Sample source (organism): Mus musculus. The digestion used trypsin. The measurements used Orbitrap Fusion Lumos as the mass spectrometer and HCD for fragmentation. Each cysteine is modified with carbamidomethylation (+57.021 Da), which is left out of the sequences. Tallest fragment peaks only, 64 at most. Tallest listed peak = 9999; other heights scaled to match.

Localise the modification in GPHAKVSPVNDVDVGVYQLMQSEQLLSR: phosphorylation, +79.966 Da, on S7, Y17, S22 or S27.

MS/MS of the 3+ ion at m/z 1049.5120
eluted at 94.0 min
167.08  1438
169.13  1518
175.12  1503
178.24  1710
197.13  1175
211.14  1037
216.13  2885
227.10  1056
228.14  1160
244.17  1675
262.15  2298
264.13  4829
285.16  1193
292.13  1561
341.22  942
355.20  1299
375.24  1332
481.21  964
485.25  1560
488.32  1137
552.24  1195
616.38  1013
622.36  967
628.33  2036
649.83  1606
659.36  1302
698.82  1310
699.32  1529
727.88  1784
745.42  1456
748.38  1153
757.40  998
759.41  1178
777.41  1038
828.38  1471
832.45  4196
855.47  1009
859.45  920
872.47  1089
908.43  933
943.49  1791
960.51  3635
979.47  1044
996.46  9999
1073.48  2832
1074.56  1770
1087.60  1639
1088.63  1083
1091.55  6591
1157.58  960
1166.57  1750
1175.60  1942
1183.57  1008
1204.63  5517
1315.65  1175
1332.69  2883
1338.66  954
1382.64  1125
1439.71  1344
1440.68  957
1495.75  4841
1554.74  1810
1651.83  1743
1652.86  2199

The fragment evidence, b13^2+ at 698.82, y12 at 1495.75 and y14 at 1651.83, agrees with S7 but not with Y17. ion(s): y9 at 1091.55, y10 at 1204.63 and y12 at 1495.75 | fits: S7 | does not fit: S22. Compatible with y9 at 1091.55, y10 at 1204.63 and y12 at 1495.75: S7. Not compatible: S27. Site: S7. Peptide: GPHAKVS[Phospho]PVNDVDVGVYQLMQSEQLLSR.

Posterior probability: 0.90
Identified fragments:
- y1, 175.12
- y2, 262.15
- y3, 375.24
- y4, 488.32
- y5, 616.38
- y6, 745.42
- y7, 832.45
- y8, 960.51
- y9, 1091.55
- y10, 1204.63
- y11, 1332.69
- y12, 1495.75
- y12^2+, 748.38
- y14, 1651.83
- b13^2+, 698.82
- y8-17, 943.49
- b7-98, 659.36
- b13-98^2+, 649.83
- b16-98^2+, 777.41
- int(PV-28), 169.13
- int(PV), 197.13
- int(YQ-28), 264.13
- int(YQ), 292.13
- b13^2+ 13C, 699.32